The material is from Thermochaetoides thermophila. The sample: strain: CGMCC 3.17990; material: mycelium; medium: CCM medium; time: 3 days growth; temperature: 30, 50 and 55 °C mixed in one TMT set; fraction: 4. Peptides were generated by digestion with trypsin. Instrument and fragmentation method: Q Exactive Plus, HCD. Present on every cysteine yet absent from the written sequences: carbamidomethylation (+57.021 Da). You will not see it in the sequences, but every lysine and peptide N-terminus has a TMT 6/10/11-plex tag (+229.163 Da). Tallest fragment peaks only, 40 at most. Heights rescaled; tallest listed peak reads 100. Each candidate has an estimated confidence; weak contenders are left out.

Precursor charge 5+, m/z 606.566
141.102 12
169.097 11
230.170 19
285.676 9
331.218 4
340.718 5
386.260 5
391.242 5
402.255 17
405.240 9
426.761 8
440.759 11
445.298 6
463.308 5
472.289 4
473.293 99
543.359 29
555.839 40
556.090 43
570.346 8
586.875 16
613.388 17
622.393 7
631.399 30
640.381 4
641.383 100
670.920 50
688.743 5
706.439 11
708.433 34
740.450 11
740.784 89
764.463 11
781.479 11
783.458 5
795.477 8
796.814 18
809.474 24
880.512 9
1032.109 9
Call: TAAPAPAPPKQEAPASPKPASK
Probability correct: 99%
Competing matches: none found
Modified residues: only the fixed ones
Calculated mass: 3027.7892 Da
Intensity explained: 79%
Protein match: dihydrolipoyllysine-residue succinyltransferase (CTHT_0048180, G0SAX9)
Protein positions: 154-175
Taxon: Chaetomium thermophilum
Measured neutral mass: 3027.794 Da
Explained peaks:
463.31	y2+
631.40	y4+
543.36	y6++
586.88	y7++
622.39	y8++
670.92	y9++
706.44	y10++
708.43	y14+++
740.78	y15+++
764.46	y16+++
796.81	y17+++
331.22	b1+
402.26	b2+
473.29	b3+
570.35	b4+
641.38	b5+
809.47	b7+
613.39	y4-H2O+
445.30	a3+
781.48	a7+
141.10	int(AP-CO)
169.10	int(AP)
783.46	int(PKQEA)
880.51	int(PPKQEA)
230.17	tag ion